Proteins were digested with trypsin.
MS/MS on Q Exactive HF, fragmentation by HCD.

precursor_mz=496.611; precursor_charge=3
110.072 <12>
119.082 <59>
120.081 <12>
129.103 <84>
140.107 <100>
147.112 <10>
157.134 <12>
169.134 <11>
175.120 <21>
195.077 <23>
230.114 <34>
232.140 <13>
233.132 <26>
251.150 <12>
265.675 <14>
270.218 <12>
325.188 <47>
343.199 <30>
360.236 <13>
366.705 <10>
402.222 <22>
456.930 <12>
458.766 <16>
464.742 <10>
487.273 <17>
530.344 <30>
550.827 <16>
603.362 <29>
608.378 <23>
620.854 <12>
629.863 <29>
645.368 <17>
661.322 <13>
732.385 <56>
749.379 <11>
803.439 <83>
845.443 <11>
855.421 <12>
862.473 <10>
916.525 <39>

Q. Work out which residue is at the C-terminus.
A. Arginine (R).

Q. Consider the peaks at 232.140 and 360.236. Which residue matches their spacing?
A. Delta = 128.096; match: lysine (K) (residue mass 128.095).

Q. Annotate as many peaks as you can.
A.
* 803.44 = y8
* 916.53 = y9
* 230.11 = b2
* 530.34 = y5
* 343.20 = b6++
* 629.86 = y12++
* 402.22 = y8++
* 175.12 = y1
* 645.37 = y6
* 550.83 = y10++
* 458.77 = y9++
* 265.68 = y5++
* 360.24 = y3
* 232.14 = y2
* 620.85 = y12-H2O++
* 366.71 = y7++

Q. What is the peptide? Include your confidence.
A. TQGTK(prop)IASDGLKGR (prob. 90%)

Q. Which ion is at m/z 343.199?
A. The ion b6++ gives the peak at m/z 343.199; it corresponds to the first 6 residues (TQGTKI), charge 2+.